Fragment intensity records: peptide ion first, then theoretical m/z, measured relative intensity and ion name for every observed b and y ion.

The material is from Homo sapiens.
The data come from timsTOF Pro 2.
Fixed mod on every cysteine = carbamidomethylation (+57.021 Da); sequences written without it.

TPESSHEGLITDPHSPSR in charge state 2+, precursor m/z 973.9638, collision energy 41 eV
328.150 10 b3
359.204 78 y3
446.236 100 y4
502.214 91 b5
583.295 90 y5
639.273 23 b6
680.347 62 y6
768.316 24 b7
825.337 12 b8
896.422 72 y8
938.421 59 b9
1009.506 10 y9
1051.505 45 b10
1179.612 71 y11
1267.580 55 b12
1308.654 10 y12
1364.633 11 b13
1501.692 27 b14
1532.745 38 y14

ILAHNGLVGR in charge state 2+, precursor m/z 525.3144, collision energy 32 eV
232.140 38 y2
298.213 29 b3
435.271 55 b4
444.293 22 y4
501.314 49 y5
606.336 22 b6
615.357 100 y6
752.416 51 y7
823.453 24 y8
936.537 20 y9

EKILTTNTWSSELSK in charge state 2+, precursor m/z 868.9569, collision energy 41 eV
371.229 96 b3
484.313 100 b4
563.304 20 y5
585.361 43 b5
650.336 89 y6
800.451 20 b7
836.415 20 y7
937.463 45 y8
1051.505 61 y9
1152.553 43 y10
1174.610 20 b10
1253.601 79 y11
1261.642 43 b11
1366.685 18 y12

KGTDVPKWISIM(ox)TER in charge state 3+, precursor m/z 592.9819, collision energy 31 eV
402.198 75 b4
405.209 39 y3
501.267 55 b5
590.313 44 y9^2+
598.320 14 b6
638.840 100 y10^2+
665.329 52 y5
688.374 60 y11^2+
726.414 58 b7
824.922 74 y14^2+
1051.524 62 y8
1179.619 34 y9
1276.672 22 y10

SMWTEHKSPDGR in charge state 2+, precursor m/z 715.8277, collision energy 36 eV
232.140 66 y2
347.167 82 y3
405.159 13 b3
444.220 73 y4
506.207 29 b4
531.252 66 y5
659.347 64 y6
772.308 100 b6
796.406 28 y7
900.403 36 b7
925.449 66 y8
987.435 13 b8
1026.496 14 y9
1199.515 27 b10
1212.576 39 y10

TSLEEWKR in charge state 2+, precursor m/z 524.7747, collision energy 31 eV
302.171 44 b3
303.214 18 y2
489.293 42 y3
618.336 68 y4
747.378 100 y5
860.462 8 y6
947.495 30 y7

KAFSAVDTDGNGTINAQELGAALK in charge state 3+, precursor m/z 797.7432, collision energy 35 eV
331.234 60 y3
347.208 28 b3
459.293 58 y5
505.277 34 b5
507.783 21 y10^2+
553.759 18 b11^2+
564.325 43 y11^2+
572.377 62 y6
582.270 46 b12^2+
604.345 21 b6
614.848 19 y12^2+
632.794 37 b13^2+
701.419 100 y7
719.372 19 b7
728.891 44 y15^2+
781.876 33 b16^2+
786.405 73 y16^2+
820.420 34 b8
829.478 18 y8
894.442 7 y18^2+
900.515 39 y9
935.447 16 b9
992.468 19 b10
995.479 7 b20^2+
1014.558 46 y10
1106.511 35 b11
1127.642 26 y11
1228.690 29 y12
1264.580 17 b13
1285.711 28 y13
1377.664 8 b14